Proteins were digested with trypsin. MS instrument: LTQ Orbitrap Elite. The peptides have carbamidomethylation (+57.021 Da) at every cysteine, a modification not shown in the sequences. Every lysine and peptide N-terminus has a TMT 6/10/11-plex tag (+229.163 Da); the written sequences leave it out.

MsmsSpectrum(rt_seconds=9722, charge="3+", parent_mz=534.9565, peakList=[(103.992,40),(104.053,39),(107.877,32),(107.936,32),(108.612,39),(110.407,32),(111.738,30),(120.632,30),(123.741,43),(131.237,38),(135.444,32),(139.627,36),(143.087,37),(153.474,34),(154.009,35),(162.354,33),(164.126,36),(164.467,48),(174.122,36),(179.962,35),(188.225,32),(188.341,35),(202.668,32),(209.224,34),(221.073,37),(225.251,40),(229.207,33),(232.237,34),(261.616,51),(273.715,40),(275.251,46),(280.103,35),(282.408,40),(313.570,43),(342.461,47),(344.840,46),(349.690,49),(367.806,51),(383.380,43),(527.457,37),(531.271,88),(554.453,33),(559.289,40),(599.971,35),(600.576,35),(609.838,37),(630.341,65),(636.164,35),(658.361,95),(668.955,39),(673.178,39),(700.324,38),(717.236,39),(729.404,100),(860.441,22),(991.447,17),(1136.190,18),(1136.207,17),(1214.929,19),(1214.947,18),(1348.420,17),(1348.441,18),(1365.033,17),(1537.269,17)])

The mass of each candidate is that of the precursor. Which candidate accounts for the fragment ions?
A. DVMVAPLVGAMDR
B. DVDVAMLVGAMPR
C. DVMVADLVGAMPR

(B)
Matched b and y fragment ions: 0 for A, 6 for B and 3 for C.

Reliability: very high, 99%
Fragment assignments:
- b5, 729.404
- b4, 658.361
- y5, 531.271
- y6, 630.341
- b3, 559.289
- Imm-M, 104.053
- b6, 860.441